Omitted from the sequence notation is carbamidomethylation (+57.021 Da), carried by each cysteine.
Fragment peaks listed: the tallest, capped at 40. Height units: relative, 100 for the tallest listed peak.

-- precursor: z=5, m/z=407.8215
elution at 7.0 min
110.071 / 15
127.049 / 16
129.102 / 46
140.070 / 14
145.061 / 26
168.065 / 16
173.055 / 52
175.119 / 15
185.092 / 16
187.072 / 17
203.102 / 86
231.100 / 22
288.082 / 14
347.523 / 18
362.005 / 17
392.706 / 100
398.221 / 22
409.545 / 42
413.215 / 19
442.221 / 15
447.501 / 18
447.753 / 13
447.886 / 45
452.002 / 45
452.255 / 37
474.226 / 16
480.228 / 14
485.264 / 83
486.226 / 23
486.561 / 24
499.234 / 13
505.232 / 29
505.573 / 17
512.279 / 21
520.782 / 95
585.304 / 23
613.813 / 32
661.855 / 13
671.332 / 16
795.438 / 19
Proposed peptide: TEPEKKPQSSKPSVVHEK
Certainty: 0.90
Chemical formula: C88H147N25O30
Calculated mass: 2034.0746 Da
Mass error: -1.7 ppm
Share of listed intensity explained: 22%
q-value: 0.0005
Order not shown by the fragments: T1-E2, P3-K6, P7-K11, P12-V14, H16-K18
Fragment matches:
a2: 203.102
y1-H2O: 129.102
y7++: 398.221
b2: 231.100
y4: 512.279
y3: 413.215
y7: 795.438
imm(H): 110.071
y12++: 661.855

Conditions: The material is from Bos taurus. Conditions of this sample: strain: Holstein; material: rumen epithelium. Digested with trypsin. Measured on Q Exactive HF (HCD).